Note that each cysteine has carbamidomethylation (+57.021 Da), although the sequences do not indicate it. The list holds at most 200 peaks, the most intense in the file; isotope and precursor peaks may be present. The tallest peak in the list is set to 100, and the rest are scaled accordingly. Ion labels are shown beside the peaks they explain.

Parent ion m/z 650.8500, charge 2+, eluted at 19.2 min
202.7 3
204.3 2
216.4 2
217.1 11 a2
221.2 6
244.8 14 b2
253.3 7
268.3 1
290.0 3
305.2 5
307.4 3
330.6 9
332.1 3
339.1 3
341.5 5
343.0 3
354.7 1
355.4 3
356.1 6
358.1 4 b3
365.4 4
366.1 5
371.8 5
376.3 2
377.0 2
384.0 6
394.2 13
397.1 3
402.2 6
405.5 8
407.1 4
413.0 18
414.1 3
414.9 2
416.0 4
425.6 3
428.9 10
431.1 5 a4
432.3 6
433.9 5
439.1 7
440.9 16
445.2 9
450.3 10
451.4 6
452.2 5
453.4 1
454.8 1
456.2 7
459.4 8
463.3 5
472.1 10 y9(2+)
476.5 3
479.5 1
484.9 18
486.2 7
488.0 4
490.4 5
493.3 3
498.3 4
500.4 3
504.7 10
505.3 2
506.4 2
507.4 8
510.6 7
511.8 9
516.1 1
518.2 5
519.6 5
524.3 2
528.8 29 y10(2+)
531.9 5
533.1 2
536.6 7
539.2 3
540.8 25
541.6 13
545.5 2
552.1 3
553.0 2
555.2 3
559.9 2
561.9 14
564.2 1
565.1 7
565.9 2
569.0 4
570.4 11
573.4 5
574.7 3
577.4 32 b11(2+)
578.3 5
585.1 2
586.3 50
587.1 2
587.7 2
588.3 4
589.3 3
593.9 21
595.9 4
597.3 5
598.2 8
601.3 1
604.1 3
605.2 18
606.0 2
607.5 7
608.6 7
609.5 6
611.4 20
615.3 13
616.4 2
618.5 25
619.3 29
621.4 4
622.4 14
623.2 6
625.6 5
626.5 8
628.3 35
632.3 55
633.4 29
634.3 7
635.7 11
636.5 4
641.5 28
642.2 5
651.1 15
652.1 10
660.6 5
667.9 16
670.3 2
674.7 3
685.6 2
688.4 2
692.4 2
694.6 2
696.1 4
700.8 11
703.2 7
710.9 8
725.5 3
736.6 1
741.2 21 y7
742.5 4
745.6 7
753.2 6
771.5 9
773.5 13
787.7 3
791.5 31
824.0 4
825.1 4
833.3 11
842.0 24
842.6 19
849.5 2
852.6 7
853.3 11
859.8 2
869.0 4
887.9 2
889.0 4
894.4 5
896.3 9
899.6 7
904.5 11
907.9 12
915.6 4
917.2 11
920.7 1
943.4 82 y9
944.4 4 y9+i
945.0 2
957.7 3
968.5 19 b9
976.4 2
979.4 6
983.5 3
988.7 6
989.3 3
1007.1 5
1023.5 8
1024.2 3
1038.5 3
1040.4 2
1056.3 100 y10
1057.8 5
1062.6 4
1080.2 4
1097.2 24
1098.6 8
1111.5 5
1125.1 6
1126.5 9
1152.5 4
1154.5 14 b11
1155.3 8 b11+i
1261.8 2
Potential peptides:
1) MIITTTAHVEGK, 98%
Theoretical neutral mass: 1299.6857 Da
Precursor error: -0.2 ppm
Intensity explained: 21%
Backbone bonds with an ion: 5 of 11
Species: Trichococcus patagoniensis
Measured neutral mass: 1299.685 Da

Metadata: Sample origin: Trichococcus patagoniensis. Proteins were proteolysed with trypsin. Spectra were recorded on LTQ Orbitrap using CID fragmentation. Fragment tolerance: 0.5 m/z.